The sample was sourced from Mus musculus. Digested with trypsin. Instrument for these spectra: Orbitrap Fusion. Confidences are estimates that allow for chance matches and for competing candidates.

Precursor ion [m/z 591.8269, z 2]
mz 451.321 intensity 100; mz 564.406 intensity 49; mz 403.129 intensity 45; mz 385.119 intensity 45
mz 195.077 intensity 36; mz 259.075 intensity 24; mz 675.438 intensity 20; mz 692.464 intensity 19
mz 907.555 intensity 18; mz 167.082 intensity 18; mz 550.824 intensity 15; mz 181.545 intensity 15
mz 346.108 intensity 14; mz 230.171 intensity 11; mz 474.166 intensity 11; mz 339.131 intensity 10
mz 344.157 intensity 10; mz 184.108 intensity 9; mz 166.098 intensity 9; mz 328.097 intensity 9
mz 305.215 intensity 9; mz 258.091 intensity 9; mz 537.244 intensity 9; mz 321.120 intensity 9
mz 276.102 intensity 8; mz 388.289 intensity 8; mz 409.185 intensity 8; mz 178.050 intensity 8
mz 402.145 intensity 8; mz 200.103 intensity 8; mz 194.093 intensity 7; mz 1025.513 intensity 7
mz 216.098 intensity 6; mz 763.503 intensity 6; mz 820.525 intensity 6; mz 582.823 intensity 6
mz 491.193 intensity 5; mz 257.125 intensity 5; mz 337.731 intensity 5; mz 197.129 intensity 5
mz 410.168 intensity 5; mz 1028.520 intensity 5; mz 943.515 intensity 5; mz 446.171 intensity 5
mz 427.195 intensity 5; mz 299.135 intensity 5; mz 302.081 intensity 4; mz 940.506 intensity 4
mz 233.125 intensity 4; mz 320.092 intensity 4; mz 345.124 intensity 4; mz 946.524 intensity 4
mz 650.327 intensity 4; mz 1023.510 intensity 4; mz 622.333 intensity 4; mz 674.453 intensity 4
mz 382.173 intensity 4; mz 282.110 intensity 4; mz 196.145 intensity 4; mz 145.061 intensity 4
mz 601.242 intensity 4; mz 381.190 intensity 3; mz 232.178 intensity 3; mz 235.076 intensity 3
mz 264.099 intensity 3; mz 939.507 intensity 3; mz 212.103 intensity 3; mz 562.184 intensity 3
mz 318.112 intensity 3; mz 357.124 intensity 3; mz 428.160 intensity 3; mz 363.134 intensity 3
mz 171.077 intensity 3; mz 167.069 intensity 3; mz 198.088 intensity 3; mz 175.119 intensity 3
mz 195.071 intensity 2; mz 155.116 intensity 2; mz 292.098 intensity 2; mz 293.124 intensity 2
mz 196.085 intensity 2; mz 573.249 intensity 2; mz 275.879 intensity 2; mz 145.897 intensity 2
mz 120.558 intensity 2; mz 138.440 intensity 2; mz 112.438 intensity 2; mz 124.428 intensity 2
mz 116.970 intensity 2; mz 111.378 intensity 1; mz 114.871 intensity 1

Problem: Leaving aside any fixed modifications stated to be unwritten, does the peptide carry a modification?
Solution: Yes, namely oxidation on M2 and a TMTpro tag on K8.

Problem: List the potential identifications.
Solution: QM[+15.9949]SGAQIK[+304.2071]
Certainty: near certain

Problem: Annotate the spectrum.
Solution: 451.321 y1 | 564.406 y2 | 403.129 b4-NH3 | 259.075 b2-NH3 | 675.438 y3-NH3 | 692.464 y3 | 907.555 y6 | 346.108 b3-NH3 | 474.166 b5-NH3 | 344.157 internal SGAQ | 305.215 intact tag | 258.091 b2-H2O | 276.102 b2 | 402.145 b4-H2O | 200.103 internal AQ | 216.098 internal SGA | 763.503 y4 | 820.525 y5 | 582.823 parent-H2O(2+) | 491.193 b5 | 257.125 internal GAQ | 427.195 b5-CH4SO | 299.135 b3-CH4SO | 345.124 b3-H2O | 674.453 y3-H2O | 145.061 internal SG | 601.242 b6-H2O | 235.076 internal M[+15.9949]S | 212.103 b2-CH4SO | 363.134 b3 | 198.088 internal SGA-H2O | 292.098 internal M[+15.9949]SG

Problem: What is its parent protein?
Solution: Poly(rC)-binding protein 1 (Pcbp1, P60335), residues 307 to 314; it is shared, with other genes numbering 2.

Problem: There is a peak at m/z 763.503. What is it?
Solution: The peak at m/z 763.503 is assigned to y4, which represents the last 4 residues (AQIK), charge 1+.

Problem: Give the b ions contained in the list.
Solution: b2, b3 and b5.

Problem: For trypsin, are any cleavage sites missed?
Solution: None.